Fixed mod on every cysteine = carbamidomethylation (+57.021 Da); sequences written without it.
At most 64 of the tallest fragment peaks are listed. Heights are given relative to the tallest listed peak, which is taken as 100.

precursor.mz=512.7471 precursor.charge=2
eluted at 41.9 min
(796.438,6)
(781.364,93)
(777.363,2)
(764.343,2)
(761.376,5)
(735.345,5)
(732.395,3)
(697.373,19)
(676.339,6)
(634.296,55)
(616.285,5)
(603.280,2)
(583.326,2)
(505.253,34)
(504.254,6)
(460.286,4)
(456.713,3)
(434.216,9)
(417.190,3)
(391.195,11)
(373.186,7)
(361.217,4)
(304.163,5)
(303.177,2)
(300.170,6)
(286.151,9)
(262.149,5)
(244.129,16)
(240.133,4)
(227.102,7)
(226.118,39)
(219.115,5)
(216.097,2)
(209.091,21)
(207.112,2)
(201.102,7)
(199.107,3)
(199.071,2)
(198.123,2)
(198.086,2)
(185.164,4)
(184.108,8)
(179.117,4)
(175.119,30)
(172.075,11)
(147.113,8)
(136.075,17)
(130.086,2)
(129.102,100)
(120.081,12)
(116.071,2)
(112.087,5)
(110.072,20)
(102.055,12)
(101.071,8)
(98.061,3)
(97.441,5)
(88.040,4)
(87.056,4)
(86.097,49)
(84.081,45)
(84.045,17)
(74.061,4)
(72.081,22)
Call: DKFEAMQR (prob. 0.99)
Modifications: none
Elemental formula: C43H69N13O14S
Precursor mass error: -1.1 ppm
Bonds covered: 6 of 7
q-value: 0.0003
Protein: Nexilin (Nexn, A0A0G2JEX1)
Residues: 33-40
Taxon: Mus musculus
Order not shown by the fragments: D1-K2
Labelled peaks:
781.364	y6
634.296	y5
84.081	imm. K-NH3
226.118	b2-H2O
505.253	y4
175.119	y1
84.045	imm. E-H2O
244.129	b2
102.055	imm. E
120.081	imm. F
391.195	b3
434.216	y3
286.151	y2-NH3
101.071	imm. Q
227.102	b2-NH3
373.186	b3-H2O
616.285	y5-H2O
112.087	imm. R-NH3
88.040	a1
417.190	y3-NH3
764.343	y6-NH3
303.177	y2

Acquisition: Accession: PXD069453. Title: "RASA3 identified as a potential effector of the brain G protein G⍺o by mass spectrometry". Sample origin: Mus musculus. Sample details: material: whole brain lysate immunoprecipitate; treatment: anti-Gαo IP, GDP; dose: 100 µM nucleotide; extract: gel plug in-gel tryptic digest. Proteins were cut into peptides with trypsin. These spectra were measured on Q Exactive Plus.